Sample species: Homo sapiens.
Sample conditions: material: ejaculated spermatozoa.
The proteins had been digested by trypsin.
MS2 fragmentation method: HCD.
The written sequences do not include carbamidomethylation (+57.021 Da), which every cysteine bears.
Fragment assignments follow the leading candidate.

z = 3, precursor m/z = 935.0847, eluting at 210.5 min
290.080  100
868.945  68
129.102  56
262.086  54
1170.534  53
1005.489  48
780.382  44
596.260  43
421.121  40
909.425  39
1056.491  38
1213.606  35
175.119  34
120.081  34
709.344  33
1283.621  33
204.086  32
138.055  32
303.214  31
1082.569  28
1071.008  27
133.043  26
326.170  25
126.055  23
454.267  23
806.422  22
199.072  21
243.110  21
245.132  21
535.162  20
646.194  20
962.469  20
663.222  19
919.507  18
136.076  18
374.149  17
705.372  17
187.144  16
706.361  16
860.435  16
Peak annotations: 175.119 -> y1; 596.260 -> y4; 709.344 -> y5; 780.382 -> y6; 909.425 -> y7; 1056.491 -> y8; 1170.534 -> y9; 1283.621 -> y10; 706.361 -> y11^2+; 868.945 -> y14^2+; 1005.489 -> y17^2+; 1071.008 -> y18^2+; 290.080 -> b2; 421.121 -> b3; 535.162 -> b4; 663.222 -> b5; 860.435 -> y14-NH3^2+; 646.194 -> b5-NH3; 133.043 -> a1; 262.086 -> a2; 243.110 -> internal NQ; 326.170 -> internal PLD; 374.149 -> internal MNQ; 454.267 -> internal PLDK; 120.081 -> imm F
Best hit: CEMNQMSGEPLDKLNFEAINFCR (prob. 0.99)
Theoretical neutral mass: 2802.2234 Da; Matched intensity: 70%; Bond coverage: 15 of 22; Protein match: Long-chain-fatty-acid--CoA ligase ACSBG2 (ACSBG2, Q5FVE4); Protein's organism: Homo sapiens; Precursor neutral mass: 2802.232 Da; Stretches of unproven order: C1-E2, S7-E9, P10-D12, N20-C22